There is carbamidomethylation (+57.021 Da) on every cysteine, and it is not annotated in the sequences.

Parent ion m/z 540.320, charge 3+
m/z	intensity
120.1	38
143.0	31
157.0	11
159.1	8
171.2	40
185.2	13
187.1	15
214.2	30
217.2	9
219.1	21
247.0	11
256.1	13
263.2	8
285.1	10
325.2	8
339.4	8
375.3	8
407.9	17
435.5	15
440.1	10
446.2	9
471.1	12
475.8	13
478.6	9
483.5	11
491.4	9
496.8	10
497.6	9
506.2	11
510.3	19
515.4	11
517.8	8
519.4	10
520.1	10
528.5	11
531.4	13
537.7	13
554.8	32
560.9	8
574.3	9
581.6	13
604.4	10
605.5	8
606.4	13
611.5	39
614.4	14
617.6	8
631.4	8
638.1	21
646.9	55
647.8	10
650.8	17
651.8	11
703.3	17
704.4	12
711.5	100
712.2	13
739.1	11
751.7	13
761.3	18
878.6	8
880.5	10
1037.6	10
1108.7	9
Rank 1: AAALALASAGAHVVAVAR [very high]
Intensity explained: 31%
Bonds covered: 9 of 17
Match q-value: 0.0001
Protein match: SDR family NAD(P)-dependent oxidoreductase (KEC54_22170, A0AAX3WQI0)
Matched peaks: 515.4 is y5, 614.4 is y6, 475.8 is y10^2, 1037.6 is y11, 519.4 is y11^2, 1108.7 is y12, 554.8 is y12^2, 611.5 is y13^2, 646.9 is y14^2, 703.3 is y15^2, 739.1 is y16^2, 143.0 is b2, 214.2 is b3, 157.0 is y1-H2O, 638.1 is b15^2 or y14-H2O^2

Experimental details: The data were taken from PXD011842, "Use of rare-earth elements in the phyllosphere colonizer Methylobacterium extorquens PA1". Sampled organism(s): Methylorubrum extorquens PA1. Conditions of this sample: strain: PA1; material: bacterial cells; setting: in planta (Arabidopsis thaliana phyllosphere). Digestion enzyme: trypsin. Acquisition details: instrument Orbitrap Fusion, fragmentation HCD. Expect fragment mass errors of up to 0.5 m/z.